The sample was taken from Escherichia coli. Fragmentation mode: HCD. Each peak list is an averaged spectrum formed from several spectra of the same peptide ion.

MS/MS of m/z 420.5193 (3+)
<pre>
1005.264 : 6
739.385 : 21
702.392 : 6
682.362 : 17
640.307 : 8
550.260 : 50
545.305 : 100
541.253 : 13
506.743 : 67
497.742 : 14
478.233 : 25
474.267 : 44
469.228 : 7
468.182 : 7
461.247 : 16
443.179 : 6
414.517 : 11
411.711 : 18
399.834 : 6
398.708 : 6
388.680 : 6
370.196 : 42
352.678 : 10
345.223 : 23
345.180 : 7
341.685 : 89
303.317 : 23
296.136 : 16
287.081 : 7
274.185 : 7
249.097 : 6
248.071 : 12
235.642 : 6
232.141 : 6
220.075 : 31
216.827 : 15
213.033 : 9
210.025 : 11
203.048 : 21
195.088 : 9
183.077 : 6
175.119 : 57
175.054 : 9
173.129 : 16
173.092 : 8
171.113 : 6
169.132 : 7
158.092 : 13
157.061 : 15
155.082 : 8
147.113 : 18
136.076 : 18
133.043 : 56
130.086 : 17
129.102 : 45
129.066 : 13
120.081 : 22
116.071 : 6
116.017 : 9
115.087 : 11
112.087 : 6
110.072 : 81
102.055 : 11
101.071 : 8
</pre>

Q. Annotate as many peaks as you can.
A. 175.119 y1, 274.185 y2, 345.223 y3, 474.267 y4, 545.305 y5, 682.362 y6, 341.685 y6²⁺, 739.385 y7, 370.196 y7²⁺, 478.233 y9²⁺, 506.743 y10²⁺, 550.260 y11²⁺, 248.071 b2, 158.092 y1-NH3, 411.711 y8-H2O²⁺, 469.228 y9-H2O²⁺, 497.742 y10-H2O²⁺, 541.253 y11-H2O²⁺, 287.081 b3-H2O, 133.043 a1, 220.075 a2, 414.517 precursor-H2O³⁺, 171.113 int(AV), 195.088 int(GH), 296.136 int(TGH), 102.055 immonium E, 110.072 immonium H, 112.087 immonium R-NH3

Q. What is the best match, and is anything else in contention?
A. C[+57.0215]SGDTGHAEAVR (very strong, 99%)

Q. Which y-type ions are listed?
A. y1, y2, y3, y4, y5, y6, y7, y9, y10 and y11.

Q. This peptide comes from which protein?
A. Peptide methionine sulfoxide reductase MsrA (msrA, P0A744), residues 87 to 98.

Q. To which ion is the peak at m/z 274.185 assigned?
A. The identity of the m/z 274.185 peak is y2: the last 2 residues (VR), charge 1+.

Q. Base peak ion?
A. That's y5 at m/z 545.305, in other words the last 5 residues (AEAVR), charge 1+.